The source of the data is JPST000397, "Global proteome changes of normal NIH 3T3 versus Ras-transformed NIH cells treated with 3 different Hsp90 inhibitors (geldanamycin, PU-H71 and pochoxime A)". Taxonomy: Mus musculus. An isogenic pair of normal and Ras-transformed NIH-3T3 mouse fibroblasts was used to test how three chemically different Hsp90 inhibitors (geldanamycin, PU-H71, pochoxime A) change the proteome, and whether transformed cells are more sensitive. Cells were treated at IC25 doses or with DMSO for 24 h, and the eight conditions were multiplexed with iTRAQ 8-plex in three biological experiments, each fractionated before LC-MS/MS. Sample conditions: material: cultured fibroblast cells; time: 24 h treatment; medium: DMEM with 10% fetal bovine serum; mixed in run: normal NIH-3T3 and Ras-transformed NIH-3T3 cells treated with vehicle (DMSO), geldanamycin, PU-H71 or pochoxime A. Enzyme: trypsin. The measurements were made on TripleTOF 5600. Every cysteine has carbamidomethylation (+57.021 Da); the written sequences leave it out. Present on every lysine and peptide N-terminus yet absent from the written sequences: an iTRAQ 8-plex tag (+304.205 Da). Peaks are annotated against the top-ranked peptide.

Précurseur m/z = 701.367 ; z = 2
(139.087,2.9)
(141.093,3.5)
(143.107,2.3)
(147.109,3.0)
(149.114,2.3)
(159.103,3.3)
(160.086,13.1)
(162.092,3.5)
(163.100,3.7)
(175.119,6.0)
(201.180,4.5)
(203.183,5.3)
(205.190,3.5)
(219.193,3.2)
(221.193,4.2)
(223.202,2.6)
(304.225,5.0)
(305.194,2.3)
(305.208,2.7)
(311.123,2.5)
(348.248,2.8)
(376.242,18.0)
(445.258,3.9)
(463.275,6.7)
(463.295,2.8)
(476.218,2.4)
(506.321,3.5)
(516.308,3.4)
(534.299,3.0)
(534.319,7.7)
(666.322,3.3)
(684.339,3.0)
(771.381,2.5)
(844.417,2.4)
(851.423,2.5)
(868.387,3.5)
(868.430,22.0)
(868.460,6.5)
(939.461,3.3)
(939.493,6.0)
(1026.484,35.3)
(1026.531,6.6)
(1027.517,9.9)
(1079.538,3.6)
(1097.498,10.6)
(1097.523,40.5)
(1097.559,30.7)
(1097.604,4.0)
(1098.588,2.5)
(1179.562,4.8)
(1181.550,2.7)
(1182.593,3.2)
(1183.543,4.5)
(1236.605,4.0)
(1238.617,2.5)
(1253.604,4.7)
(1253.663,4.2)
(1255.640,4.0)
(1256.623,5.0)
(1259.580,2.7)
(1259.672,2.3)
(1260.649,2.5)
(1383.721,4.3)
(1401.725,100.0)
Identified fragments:
175.119,y1
684.339,y6
771.381,y7
868.430,y8
939.461,y9
1026.484,y10
463.275,b2
534.319,b3
516.308,b3-H2O
348.248,a1
506.321,a3
Rank 1: ASAPSGSFFAR (confidence 99%)
Modified residues: only the fixed ones | Explained intensity: 20% | Protein's organism: Mus musculus | Measured neutral mass: 1400.719 Da